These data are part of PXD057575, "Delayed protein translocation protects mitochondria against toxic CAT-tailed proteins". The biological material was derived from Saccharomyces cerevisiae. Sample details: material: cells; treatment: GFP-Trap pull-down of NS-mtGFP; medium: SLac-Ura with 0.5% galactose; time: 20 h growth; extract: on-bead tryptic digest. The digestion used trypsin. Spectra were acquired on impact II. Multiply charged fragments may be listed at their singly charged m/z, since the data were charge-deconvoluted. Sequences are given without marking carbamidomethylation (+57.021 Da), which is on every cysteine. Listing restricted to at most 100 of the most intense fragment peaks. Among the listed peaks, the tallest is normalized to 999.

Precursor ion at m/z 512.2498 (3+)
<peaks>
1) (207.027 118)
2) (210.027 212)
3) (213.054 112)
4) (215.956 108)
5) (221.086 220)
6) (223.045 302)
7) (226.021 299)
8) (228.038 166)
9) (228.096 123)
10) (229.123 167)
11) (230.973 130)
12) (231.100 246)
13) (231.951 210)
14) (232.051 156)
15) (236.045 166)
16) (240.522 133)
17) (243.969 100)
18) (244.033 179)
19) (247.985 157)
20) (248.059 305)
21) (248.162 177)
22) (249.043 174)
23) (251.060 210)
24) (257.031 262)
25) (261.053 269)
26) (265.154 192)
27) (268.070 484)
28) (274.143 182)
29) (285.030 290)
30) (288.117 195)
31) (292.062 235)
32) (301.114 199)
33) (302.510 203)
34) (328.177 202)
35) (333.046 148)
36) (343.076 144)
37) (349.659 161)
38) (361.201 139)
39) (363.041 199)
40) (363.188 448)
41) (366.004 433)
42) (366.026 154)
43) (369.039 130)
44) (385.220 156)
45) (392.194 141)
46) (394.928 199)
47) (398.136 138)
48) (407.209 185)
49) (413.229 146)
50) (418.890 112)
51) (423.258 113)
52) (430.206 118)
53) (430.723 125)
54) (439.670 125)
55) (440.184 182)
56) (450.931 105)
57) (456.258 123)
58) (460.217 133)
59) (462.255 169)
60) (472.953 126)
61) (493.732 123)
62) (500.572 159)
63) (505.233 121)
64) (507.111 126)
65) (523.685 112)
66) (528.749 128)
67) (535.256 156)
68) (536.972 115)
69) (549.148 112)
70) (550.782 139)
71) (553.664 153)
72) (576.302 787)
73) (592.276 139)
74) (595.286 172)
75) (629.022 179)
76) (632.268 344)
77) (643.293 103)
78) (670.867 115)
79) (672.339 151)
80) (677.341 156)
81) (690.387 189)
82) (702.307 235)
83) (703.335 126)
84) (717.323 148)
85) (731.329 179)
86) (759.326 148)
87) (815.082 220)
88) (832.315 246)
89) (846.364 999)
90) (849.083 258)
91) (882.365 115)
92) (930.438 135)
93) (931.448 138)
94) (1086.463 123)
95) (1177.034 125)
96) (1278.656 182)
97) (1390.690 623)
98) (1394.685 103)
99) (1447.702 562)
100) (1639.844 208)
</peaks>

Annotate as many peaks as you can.
846.364 [b(8)]; 576.302 [y(5)]; 1390.690 [y(12)]; 1447.702 [y(13)]; 363.188 [y(3)]; 632.268 [b(6)]; 731.329 [b(7)]; 462.255 [y(4)]; 385.220 [REV internal]; 703.335 [a(7)]

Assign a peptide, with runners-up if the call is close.
SGSDREVDINVSEK
Conf.: near certain

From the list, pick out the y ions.
y3, y4, y5, y12 and y13.

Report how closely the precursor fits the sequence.
The mass error is +0.3 ppm, as the calculated m/z is 512.2496.

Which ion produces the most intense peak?
It is b(8) at m/z 846.364: the first 8 residues (SGSDREVD), charge 1+.

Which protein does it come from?
Large ribosomal subunit protein uL23m (MRP20, P32387), residues 48 to 61.